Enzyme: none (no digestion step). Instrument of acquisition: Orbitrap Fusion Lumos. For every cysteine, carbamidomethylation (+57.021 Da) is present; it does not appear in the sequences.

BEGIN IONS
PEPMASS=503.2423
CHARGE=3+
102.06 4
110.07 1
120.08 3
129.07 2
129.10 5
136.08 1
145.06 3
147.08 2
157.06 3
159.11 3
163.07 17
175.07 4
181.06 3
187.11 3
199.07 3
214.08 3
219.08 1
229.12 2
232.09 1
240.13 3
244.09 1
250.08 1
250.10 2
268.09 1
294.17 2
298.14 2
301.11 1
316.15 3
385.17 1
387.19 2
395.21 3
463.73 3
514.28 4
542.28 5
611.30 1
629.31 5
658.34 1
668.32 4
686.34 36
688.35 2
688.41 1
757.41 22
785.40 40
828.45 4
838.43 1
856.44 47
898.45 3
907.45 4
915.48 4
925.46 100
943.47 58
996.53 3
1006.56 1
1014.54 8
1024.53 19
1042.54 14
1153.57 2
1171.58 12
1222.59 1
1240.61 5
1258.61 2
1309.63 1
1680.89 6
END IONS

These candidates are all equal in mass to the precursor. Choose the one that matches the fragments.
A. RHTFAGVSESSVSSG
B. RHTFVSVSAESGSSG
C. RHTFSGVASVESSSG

Answer C: RHTFSGVASVESSSG.

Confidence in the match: very strong, 99%
Fragment assignments: 102.06 immonium E, 110.07 immonium H, 120.08 immonium F, 145.06 y2-H2O, 147.08 int SS-CO, 157.06 int SS-H2O, 159.11 int SV-CO, 163.07 y2, 175.07 int SS, 187.11 int SV, 229.12 int VE, 232.09 y3-H2O, 250.10 y3, 294.17 b2, 298.14 int SVE-H2O, 316.15 int SVE, 387.19 int ASVE, 395.21 b3, 514.28 a4, 542.28 b4, 611.30 b5-H2O, 629.31 b5, 658.34 a6, 668.32 b6-H2O, 686.34 b6, 757.41 a7, 785.40 b7, 828.45 a8, 838.43 b8-H2O, 856.44 b8, 915.48 a9, 925.46 b9-H2O, 943.47 b9, 1014.54 a10, 1024.53 b10-H2O, 1042.54 b10, 1153.57 b11-H2O, 1171.58 b11, 1240.61 b12-H2O, 1258.61 b12